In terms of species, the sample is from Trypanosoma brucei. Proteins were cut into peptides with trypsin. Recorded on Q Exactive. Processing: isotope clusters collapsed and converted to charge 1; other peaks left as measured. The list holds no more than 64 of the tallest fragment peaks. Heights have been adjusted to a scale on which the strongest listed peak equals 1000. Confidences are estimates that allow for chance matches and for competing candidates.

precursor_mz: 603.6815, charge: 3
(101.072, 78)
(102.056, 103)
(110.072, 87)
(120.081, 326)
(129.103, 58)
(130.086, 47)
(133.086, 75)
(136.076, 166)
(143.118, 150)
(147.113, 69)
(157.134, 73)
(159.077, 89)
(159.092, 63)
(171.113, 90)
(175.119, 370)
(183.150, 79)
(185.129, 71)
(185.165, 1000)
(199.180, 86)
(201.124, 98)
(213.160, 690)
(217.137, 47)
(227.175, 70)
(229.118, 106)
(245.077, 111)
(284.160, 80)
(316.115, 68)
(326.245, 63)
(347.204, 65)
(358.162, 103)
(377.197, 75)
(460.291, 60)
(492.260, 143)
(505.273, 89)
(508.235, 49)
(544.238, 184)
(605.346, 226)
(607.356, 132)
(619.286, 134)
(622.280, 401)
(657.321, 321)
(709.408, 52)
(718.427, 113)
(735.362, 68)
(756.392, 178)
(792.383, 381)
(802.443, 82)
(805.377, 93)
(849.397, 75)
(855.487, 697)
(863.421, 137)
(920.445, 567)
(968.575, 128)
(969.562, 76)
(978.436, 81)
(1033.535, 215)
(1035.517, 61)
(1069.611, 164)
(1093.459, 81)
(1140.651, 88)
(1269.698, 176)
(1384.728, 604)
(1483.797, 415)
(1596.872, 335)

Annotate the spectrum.
y1 175.119, y4 492.260, y5 605.346, y6 718.427, y7 855.487, y8 968.575, y9 1069.611, y10 1140.651, y11 1269.698, y12 1384.728, y13 1483.797, y14 1596.872, b2 213.160, b3 326.245, a2 185.165, LL-CO internal 199.180, IS internal 201.124, LL internal 227.175, DE internal 245.077, DEA internal 316.115, E immonium 102.056, H immonium 110.072

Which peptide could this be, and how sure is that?
VLLVDEATLHIISMVR
Certainty: 0.99
Could also be: -

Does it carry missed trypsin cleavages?
Missed sites: 0.

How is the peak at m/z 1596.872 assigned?
m/z 1596.872 is due to y14, that is, the last 14 residues (LVDEATLHIISMVR), charge 1+.

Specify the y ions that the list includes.
y1, y4, y5, y6, y7, y8, y9, y10, y11, y12, y13 and y14.